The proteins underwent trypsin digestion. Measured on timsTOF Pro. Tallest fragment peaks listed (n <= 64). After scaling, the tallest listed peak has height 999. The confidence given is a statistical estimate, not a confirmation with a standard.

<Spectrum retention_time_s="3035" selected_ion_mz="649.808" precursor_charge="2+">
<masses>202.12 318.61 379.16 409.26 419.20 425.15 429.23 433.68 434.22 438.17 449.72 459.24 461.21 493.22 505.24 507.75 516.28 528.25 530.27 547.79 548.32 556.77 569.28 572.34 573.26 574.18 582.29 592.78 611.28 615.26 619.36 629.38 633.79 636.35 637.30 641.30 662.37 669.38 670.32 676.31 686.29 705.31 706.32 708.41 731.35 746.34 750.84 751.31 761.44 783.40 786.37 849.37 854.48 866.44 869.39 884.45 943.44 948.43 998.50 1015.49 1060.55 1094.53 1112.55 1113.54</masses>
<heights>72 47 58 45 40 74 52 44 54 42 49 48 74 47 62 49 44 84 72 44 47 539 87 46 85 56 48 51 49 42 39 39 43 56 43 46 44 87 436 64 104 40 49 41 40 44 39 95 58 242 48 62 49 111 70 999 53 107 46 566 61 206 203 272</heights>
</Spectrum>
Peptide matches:
1) GEPMTLTC(+57.02)YVK (0.99)
Modifications: carbamidomethylation on C8
Molecular formula: C56H91N13O18S2
Calculated mass: 1297.6046 Da
Cleavages seen: 6 of 10
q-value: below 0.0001
Neutral mass: 1297.601 Da
Order not shown by the fragments: G1-E2, C8-K11
Explained peaks:
| m/z | ion |
|---|---|
| 425.15 | internal-TC(+57.02)Y |
| 434.22 | y7-NH3++ |
| 556.77 | y9++ |
| 569.28 | y4 |
| 611.28 | b6-H2O |
| 641.30 | precursor-NH3++ |
| 670.32 | y5 |
| 783.40 | y6 |
| 866.44 | y7-H2O |
| 884.45 | y7 |
| 1015.49 | y8 |
| 1094.53 | y9-H2O |
| 1112.55 | y9 |
| 1113.54 | y9 iso1 |